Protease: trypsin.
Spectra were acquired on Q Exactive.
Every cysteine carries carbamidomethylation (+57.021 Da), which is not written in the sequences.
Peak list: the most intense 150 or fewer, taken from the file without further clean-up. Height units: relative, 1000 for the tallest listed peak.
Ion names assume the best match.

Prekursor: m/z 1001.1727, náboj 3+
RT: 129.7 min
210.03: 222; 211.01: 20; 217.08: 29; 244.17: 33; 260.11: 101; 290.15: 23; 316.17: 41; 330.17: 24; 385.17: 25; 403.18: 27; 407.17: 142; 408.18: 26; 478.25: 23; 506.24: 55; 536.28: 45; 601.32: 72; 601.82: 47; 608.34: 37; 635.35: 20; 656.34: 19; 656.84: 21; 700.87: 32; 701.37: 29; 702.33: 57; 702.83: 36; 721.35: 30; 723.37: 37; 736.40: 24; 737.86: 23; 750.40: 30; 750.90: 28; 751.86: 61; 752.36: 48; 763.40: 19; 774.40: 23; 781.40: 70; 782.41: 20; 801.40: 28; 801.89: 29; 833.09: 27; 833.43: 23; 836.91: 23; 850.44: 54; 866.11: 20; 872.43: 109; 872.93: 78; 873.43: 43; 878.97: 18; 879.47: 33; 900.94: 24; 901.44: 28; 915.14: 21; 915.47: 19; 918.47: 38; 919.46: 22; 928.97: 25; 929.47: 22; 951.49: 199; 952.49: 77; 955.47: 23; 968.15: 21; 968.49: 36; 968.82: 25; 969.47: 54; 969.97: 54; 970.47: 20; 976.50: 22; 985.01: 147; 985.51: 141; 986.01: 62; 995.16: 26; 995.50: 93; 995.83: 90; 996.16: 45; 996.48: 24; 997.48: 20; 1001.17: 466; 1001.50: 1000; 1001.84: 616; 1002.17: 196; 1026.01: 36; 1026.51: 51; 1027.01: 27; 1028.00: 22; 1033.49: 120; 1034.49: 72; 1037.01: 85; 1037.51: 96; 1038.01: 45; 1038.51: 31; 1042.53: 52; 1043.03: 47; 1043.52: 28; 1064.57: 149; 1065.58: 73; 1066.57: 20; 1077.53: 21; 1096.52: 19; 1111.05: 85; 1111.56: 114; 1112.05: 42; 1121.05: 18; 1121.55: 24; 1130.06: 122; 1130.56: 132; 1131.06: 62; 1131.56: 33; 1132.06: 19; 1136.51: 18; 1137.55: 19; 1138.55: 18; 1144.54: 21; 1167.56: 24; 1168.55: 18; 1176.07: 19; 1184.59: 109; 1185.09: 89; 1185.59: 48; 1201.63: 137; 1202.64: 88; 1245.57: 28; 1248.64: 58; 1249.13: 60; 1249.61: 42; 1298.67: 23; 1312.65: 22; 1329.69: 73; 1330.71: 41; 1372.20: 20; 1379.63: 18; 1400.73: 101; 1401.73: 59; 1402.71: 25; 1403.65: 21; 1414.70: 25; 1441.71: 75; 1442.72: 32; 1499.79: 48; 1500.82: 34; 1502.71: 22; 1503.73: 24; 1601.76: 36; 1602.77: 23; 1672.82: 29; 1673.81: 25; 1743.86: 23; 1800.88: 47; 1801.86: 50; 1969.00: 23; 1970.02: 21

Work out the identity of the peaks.
260.11 b2 | 290.15 y2 | 407.17 b3 | 408.18 b3 isotope | 478.25 a4 | 506.24 b4 | 536.28 y4 | 601.32 y10^2 | 601.82 y10^2 isotope | 635.35 y5 | 656.34 y11-H2O^2 | 656.84 y11-NH3^2 | 700.87 y12^2 | 702.33 b12^2 | 702.83 b12^2 isotope | 736.40 y6 | 750.40 y13^2 | 750.90 y13^2 isotope | 751.86 b13^2 | 752.36 b13^2 isotope | 763.40 b6-H2O | 781.40 b6 | 782.41 b6 isotope | 801.40 b14^2 | 836.91 b15^2 | 850.44 y7 | 878.97 y16^2 | 879.47 y16^2 isotope | 900.94 b16^2 | 901.44 b16^2 isotope | 918.47 b7 | 951.49 y8 | 952.49 y8 isotope | 969.47 b17^2 | 969.97 b17^2 isotope | 970.47 b17^2 2nd isotope | 976.50 y18-NH3^2 | 985.01 y18^2 | 985.51 y18^2 isotope | 986.01 y18^2 2nd isotope | 995.16 p-H2O^3 | 995.50 p-NH3^3 | 1001.17 p^3 | 1001.50 p^3 isotope | 1001.84 p^3 2nd isotope | 1002.17 p^3 3rd isotope | 1026.01 b18^2 | 1026.51 b18^2 isotope | 1027.01 b18^2 2nd isotope | 1033.49 b8 | 1034.49 b8 isotope | 1042.53 y19^2 | 1043.03 y19^2 isotope | 1064.57 y9 | 1065.58 y9 isotope | 1111.05 y20^2 | 1111.56 y20^2 isotope | 1112.05 y20^2 2nd isotope | 1176.07 y21-NH3^2 | 1184.59 y21^2 | 1185.09 y21^2 isotope | 1185.59 y21^2 2nd isotope | 1201.63 y10 | 1202.64 y10 isotope | 1245.57 b10 | 1248.64 y22^2 | 1249.13 y22^2 isotope | 1312.65 y11-NH3 | 1329.69 y11 | 1400.73 y12 | 1401.73 y12 isotope | 1403.65 b12 | 1499.79 y13 | 1502.71 b13 | 1503.73 b13 isotope | 1601.76 b14 | 1602.77 b14 isotope | 1672.82 b15 | 1800.88 b16 | 1969.00 y18

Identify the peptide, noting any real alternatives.
VCFVKFHDPDSAVVAQHLTNTVFVDR
Confidence: confident

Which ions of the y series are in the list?
y2, y4, y5, y6, y7, y8, y9, y10, y11, y12, y13, y16, y18, y19, y20, y21 and y22.

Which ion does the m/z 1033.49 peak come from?
At m/z 1033.49 the ion is b8, which denotes the first 8 residues (VCFVKFHD), charge 1+.

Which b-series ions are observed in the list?
b2, b3, b4, b6, b7, b8, b10, b12, b13, b14, b15, b16, b17 and b18.